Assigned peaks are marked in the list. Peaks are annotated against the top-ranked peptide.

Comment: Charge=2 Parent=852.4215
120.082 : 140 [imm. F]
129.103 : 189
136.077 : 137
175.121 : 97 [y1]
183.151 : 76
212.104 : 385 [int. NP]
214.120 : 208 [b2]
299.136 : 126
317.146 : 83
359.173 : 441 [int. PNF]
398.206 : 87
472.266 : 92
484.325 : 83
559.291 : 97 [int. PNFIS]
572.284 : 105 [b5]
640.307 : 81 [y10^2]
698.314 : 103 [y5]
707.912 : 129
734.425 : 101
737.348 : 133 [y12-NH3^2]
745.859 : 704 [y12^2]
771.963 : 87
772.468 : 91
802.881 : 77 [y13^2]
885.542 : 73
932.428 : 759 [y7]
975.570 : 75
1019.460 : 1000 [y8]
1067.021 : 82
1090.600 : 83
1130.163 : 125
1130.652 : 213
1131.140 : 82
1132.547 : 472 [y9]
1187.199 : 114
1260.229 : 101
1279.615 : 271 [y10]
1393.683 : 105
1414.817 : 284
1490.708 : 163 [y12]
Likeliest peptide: VNPNFISPHNFMMR - 0.99
Mods: none | Formula: C76H114N22O19S2 | Calculated mass: 1702.8072 Da | Precursor error: +12.5 ppm | Backbone bonds with an ion: 8 of 13 | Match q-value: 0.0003 | Source protein: Adenylyl-sulfate reductase subunit alpha (aprA, A0A4P6HRV0) | Precursor neutral mass: 1702.828 Da | Residues whose order the peaks leave open: P3-N4, P8-H9, N10-M13

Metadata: Sample details: material: cells; genotype: wild type; treatment: electron donor: ethanol; dose: 20 mM; medium: sulfate basal medium with cobalt and vitamin B12; time: mid-exponential phase. Proteolysis was carried out with trypsin. The spectra come from Orbitrap Exploris 480, and fragmentation was by HCD.